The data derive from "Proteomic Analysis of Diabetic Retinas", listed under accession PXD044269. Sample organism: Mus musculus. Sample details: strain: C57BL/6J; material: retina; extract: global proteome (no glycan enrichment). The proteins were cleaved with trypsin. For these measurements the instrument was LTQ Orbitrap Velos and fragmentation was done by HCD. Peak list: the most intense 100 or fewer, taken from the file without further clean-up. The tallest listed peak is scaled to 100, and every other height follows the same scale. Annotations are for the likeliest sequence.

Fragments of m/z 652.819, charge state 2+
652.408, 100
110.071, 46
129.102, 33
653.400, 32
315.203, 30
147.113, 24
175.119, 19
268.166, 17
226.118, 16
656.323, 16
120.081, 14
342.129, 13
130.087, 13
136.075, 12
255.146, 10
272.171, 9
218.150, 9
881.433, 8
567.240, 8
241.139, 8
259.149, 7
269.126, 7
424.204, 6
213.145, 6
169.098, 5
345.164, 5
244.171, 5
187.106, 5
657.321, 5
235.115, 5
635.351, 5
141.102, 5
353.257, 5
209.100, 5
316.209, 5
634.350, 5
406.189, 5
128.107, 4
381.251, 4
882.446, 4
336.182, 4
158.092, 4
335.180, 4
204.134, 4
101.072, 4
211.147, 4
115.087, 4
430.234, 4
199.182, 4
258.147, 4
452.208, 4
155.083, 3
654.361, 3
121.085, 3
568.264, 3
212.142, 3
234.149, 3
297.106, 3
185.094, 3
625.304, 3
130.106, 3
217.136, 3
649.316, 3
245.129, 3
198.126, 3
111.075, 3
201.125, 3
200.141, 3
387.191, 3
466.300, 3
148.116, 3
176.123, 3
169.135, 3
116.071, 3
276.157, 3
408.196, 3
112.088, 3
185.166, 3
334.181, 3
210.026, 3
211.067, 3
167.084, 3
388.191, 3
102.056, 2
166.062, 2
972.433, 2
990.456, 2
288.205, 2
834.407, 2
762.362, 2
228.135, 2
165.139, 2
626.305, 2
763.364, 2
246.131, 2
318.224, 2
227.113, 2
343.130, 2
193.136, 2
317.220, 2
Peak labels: 147.113 -> y1, 218.150 -> y2, 315.203 -> y3, 430.234 -> y4, 656.323 -> y6, 881.433 -> y8, 424.204 -> b3, 649.316 -> b5, 990.456 -> b8, 129.102 -> y1-H2O, 130.087 -> y1-NH3, 200.141 -> y2-H2O, 201.125 -> y2-NH3, 406.189 -> b3-H2O, 972.433 -> b8-H2O, 128.107 -> a1, 259.149 -> a2, 342.129 -> int. PED, 567.240 -> int. PQPED, 101.072 -> imm Q, 102.056 -> imm E, 110.071 -> imm H, 111.075 -> imm H iso1, 130.106 -> y1-H2O iso1, 148.116 -> y1 iso1, 316.209 -> y3 iso1, 343.130 -> int. PED iso1, 657.321 -> y6 iso1
Sequences that fit:
1) (+42.01)-LMHPQPEDPAK (prob. 0.75)
Measured neutral mass: 1303.623 Da